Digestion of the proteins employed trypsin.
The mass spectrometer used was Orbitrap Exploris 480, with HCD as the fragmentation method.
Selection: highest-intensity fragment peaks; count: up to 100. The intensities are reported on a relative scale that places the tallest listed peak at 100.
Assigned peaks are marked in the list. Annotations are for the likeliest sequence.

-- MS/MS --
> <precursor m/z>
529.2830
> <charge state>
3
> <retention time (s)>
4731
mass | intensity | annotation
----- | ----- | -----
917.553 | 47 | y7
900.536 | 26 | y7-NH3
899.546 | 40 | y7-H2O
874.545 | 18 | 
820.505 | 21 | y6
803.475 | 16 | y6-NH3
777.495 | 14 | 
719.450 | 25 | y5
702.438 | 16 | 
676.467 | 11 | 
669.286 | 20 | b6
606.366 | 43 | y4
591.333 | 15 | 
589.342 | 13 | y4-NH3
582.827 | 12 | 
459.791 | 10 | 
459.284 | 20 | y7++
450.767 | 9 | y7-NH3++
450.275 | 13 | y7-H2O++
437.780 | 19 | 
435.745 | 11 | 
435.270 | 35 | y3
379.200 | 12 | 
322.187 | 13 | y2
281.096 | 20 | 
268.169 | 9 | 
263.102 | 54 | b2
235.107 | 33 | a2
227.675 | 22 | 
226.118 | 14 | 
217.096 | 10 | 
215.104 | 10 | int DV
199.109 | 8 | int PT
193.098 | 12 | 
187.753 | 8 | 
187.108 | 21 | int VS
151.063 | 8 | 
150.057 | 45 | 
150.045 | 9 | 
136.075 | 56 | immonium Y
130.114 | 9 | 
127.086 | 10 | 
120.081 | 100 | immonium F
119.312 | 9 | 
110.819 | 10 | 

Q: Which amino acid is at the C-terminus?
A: Residue: arginine (R).

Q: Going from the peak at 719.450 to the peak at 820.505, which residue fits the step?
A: Measured gap 101.055 versus residue mass 101.048: a match to threonine (T).

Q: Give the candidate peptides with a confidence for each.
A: {"FDVSGYPTLK(+43.01)IFR": 0.90}

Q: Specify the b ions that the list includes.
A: b2 and b6.

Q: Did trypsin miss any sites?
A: None present.

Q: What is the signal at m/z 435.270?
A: The m/z 435.270 peak is y3, meaning the last 3 residues (IFR), charge 1+.